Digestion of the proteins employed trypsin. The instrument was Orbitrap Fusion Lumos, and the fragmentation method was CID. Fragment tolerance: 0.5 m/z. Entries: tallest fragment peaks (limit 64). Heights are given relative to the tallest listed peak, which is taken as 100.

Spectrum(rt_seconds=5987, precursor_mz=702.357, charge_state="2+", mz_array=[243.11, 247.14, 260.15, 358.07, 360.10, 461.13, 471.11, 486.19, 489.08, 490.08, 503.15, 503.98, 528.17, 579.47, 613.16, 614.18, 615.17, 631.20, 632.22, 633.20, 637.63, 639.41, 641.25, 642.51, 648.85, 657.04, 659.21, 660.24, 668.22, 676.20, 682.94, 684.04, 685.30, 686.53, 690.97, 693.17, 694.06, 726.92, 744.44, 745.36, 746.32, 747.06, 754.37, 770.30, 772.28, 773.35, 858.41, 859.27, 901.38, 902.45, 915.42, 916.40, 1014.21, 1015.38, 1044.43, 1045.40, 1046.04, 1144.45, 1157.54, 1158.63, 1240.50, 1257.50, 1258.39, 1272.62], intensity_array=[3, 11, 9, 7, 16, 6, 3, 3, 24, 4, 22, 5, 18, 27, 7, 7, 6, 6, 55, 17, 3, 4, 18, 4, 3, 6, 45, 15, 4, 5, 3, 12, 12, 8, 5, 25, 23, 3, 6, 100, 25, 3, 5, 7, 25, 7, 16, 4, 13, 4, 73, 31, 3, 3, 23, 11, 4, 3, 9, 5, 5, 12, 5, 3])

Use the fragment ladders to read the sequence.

The precursor's neutral mass is 1402.699 Da, given m/z 702.357 and charge 2+.

The y series goes from the C-terminus, and its starting value is water plus a proton (19.018):
y2 260.15: +241.13 = a gap that fits K/Q + L/I (order open)
y4 503.15: +243.00 = a gap that fits D + K/Q, or E + N, or G + W, or R + S (order open)
y5 632.22: +129.07 = E
y6 745.36: +113.14 = L/I
y7 858.41: +113.05 = L/I
y8 915.42: +57.01 = G
y9 1044.43: +129.01 = E
y10 1157.54: +113.11 = L/I
y11 1272.62: +115.08 = D
Last y ion to whole peptide (MH+): 131.09 = M

b ladder from the N-terminus, baseline proton = 1.007:
b2 247.14: +246.13 = a gap that fits D + M, or F + V, or M(+15.99) + V (order open)
b3 360.10: +112.96 = L/I
b4 489.08: +128.98 = E
b6 659.21: +170.13 = a gap that fits A + V, or G + L/I (order open)
b7 772.28: +113.07 = L/I
b8 901.38: +129.10 = E
b9 1015.38: +114.00 = N
b10 1144.45: +129.07 = E
b11 1257.50: +113.05 = L/I
Taking water and the last b ion from MH+ leaves 128.20 = K/Q

The matched peptide is MDLEGLIENELK, calculated mass 1402.701 Da. The masses do not tell L from I or K from Q, so that choice is not read from the ladders.

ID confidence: 99%
Ion assignments:
- 243.11: y2-NH3+
- 247.14: b2+
- 260.15: y2+
- 360.10: b3+
- 461.13: a4+
- 471.11: b4-H2O+
- 486.19: y4-NH3+
- 489.08: b4+
- 490.08: b4+ M+1
- 503.15: y4+
- 503.98: y4+ M+1
- 528.17: b5-H2O+
- 579.47: y10++
- 631.20: a6+
- 632.22: y5+
- 633.20: y5+ M+1
- 641.25: b6-H2O+
- 659.21: b6+
- 660.24: b6+ M+1
- 693.17: precursor-H2O++
- 745.36: y6+
- 746.32: y6+ M+1
- 754.37: b7-H2O+
- 772.28: b7+
- 773.35: b7+ M+1
- 858.41: y7+
- 859.27: y7+ M+1
- 901.38: b8+
- 902.45: b8+ M+1
- 915.42: y8+
- 916.40: y8+ M+1
- 1015.38: b9+
- 1044.43: y9+
- 1045.40: y9+ M+1
- 1144.45: b10+
- 1157.54: y10+
- 1158.63: y10+ M+1
- 1240.50: b11-NH3+
- 1257.50: b11+
- 1258.39: b11+ M+1
- 1272.62: y11+